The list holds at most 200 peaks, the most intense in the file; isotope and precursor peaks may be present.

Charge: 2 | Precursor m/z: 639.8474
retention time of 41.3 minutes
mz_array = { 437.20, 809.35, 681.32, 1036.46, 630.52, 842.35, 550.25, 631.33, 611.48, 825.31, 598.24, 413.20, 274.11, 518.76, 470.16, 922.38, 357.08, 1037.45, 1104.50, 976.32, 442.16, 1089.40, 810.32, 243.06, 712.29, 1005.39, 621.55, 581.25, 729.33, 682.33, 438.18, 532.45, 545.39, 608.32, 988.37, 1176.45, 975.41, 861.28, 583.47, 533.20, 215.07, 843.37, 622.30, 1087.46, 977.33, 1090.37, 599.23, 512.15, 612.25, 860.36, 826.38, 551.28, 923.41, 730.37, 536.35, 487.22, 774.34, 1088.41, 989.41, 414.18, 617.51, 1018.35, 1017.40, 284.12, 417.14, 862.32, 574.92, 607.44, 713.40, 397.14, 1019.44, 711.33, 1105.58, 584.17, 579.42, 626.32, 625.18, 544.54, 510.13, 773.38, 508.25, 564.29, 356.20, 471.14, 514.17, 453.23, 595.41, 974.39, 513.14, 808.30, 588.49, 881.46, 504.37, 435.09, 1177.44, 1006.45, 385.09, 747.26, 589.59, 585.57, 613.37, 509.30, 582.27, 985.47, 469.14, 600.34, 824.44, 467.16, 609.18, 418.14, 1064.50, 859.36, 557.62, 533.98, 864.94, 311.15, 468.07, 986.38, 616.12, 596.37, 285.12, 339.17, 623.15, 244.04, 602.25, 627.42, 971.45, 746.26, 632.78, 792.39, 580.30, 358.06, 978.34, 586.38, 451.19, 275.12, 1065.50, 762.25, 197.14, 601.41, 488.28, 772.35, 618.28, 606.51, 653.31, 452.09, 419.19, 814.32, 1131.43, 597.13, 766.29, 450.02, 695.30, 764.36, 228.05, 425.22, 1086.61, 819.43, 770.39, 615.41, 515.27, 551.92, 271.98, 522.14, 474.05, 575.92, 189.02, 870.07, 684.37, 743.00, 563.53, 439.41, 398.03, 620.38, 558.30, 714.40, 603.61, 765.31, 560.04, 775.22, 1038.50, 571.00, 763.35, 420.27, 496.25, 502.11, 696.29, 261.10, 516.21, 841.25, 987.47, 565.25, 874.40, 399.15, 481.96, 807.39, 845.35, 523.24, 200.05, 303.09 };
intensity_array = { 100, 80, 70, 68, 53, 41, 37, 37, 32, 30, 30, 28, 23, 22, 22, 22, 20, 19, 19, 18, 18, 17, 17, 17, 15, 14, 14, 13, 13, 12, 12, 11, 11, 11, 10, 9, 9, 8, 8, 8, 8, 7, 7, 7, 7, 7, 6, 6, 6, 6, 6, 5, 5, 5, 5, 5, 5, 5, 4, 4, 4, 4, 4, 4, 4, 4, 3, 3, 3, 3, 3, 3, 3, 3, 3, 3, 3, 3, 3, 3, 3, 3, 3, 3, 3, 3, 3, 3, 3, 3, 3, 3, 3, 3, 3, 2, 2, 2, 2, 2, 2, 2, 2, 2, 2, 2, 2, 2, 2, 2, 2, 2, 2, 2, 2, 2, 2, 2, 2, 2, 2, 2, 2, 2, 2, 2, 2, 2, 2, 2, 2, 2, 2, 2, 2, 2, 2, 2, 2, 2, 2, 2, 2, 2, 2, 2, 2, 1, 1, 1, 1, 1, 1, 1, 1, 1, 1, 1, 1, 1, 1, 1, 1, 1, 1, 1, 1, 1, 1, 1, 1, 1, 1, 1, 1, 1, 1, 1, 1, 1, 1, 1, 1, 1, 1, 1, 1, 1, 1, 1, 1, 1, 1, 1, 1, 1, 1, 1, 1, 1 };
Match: LENLQMLYVR
How sure: confident
PTMs: none; Bonds covered: 9 of 9; Observed mass: 1277.680 Da
Ions assigned:
- 437.20: y3
- 809.35: y6
- 681.32: y5
- 1036.46: y8
- 630.52: precursor-H2O++
- 842.35: b7
- 550.25: y4
- 825.31: b7-NH3
- 598.24: b5
- 274.11: y2
- 518.76: y8++
- 470.16: b4
- 922.38: y7
- 357.08: b3
- 1037.45: y8 M+1
- 1104.50: b9
- 442.16: a4
- 810.32: y6 M+1
- 243.06: b2
- 712.29: b6-NH3
- 1005.39: b8
- 581.25: b5-NH3
- 729.33: b6
- 682.33: y5 M+1
- 438.18: y3 M+1
- 988.37: b8-NH3
- 583.47: y9++
- 533.20: y4-NH3
- 215.07: a2
- 843.37: b7 M+1
- 1087.46: b9-NH3
- 599.23: b5 M+1
- 826.38: b7-NH3 M+1
- 551.28: y4 M+1
- 923.41: y7 M+1
- 730.37: b6 M+1
- 1088.41: b9-NH3 M+1
- 989.41: b8-NH3 M+1
- 713.40: b6-NH3 M+1
- 711.33: b6-H2O
- 1105.58: b9 M+1
- 471.14: b4 M+1
- 453.23: b4-NH3
- 1006.45: b8 M+1
- 582.27: b5-NH3 M+1
- 824.44: b7-H2O
- 358.06: b3 M+1

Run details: Spectra from Orbitrap Fusion ETD, fragmentation method CID. Fragment m/z values are accurate only to about 0.5. The sample consists of synthetic peptides.